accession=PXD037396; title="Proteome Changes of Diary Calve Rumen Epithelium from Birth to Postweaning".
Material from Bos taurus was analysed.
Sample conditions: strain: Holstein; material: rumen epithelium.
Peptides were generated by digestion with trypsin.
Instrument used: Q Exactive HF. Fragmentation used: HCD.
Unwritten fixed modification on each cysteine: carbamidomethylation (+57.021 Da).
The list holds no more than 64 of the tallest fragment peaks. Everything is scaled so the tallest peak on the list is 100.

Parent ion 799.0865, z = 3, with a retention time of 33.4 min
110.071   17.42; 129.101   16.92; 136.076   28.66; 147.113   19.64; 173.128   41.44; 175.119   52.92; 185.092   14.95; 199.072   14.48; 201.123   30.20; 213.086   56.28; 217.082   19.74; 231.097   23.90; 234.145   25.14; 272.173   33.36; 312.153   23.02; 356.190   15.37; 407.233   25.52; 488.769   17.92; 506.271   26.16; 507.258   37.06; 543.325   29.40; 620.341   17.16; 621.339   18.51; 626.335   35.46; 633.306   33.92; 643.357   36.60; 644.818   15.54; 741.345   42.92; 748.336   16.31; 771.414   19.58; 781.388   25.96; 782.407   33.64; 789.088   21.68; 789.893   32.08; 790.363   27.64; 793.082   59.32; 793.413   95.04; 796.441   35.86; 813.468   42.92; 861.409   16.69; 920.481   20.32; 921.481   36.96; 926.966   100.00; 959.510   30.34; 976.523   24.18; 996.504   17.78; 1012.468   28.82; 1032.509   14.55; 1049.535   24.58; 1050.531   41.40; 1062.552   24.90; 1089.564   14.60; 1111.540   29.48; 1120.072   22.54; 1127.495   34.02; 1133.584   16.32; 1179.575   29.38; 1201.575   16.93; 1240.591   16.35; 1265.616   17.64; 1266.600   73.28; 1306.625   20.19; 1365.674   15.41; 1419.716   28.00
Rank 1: LSSVRPGGFGSSSSLYGLGASRPR, 90%
Modifications: none | Chemical formula: C103H167N33O33 | Theoretical neutral mass: 2394.2404 Da | Intensity explained: 45% | Precursor neutral mass: 2394.238 Da
Annotated peaks:
136.076: Y immonium
173.128: a2
175.119: y1
201.123: b2
272.173: y2
407.233: y8^2
488.769: y9^2
543.325: b5
626.335: y6-17
643.357: y6
644.818: b14-18^2
793.082: precursor-18^3
793.413: precursor-17^3
796.441: y8-17
813.468: y8
926.966: y19^2
959.510: y9-17
976.523: y9
996.504: y20-17^2
1062.552: b22^2
1089.564: y22-17^2
1201.575: b13-18
1306.625: b14
1419.716: b15